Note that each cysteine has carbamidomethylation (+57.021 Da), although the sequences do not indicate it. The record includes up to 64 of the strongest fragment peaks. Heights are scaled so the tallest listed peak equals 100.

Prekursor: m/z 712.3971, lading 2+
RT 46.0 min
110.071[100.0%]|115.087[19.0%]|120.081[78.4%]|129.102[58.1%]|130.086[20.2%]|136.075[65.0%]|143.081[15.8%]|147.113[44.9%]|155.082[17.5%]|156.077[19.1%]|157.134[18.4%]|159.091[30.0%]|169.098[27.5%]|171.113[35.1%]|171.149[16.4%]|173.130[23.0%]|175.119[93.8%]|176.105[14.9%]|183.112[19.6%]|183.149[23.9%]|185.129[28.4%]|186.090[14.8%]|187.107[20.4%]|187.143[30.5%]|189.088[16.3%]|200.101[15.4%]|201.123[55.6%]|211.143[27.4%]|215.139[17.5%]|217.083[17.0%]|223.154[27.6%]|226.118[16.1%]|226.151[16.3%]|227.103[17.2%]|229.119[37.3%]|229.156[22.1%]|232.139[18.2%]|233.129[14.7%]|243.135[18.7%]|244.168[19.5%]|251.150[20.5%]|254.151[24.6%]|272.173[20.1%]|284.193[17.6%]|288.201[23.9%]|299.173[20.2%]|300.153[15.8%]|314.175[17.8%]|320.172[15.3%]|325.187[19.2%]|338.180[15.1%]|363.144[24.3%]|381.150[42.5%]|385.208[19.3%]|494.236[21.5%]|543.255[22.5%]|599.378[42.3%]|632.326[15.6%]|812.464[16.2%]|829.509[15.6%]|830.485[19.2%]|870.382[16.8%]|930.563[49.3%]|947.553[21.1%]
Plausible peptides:
  NEHITSLLGQLAK, probability 0.90
Mods: none | Formula: C62H106N18O20 | Calculated monoisotopic mass: 1422.7831 Da | Precursor error: -2.4 ppm | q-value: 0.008 | From protein: Probable nicotinate-nucleotide adenylyltransferase (nadD, P9WJJ5) | Measured neutral mass: 1422.780 Da
Peaks accounted for: [(147.113, "y1"), (829.509, "y8"), (930.563, "y9"), (381.150, "b3"), (494.236, "b4"), (129.102, "y1-H2O"), (130.086, "y1-NH3"), (201.123, "y2-NH3"), (363.144, "b3-H2O"), (299.173, "int. LGQ"), (110.071, "immonium H")]

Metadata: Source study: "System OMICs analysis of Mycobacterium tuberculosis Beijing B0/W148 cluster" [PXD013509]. The specimen is from Mycobacterium tuberculosis. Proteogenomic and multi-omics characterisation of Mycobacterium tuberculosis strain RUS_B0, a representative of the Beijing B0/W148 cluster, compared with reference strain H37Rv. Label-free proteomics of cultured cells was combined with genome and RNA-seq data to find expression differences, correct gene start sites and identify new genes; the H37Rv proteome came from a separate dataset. Conditions of this sample: material: cells; medium: Middlebrook 7H9 with OADC; extract: whole-cell lysate, in-gel trypsin digest. Protease for the digest: trypsin. MS used: Q Exactive.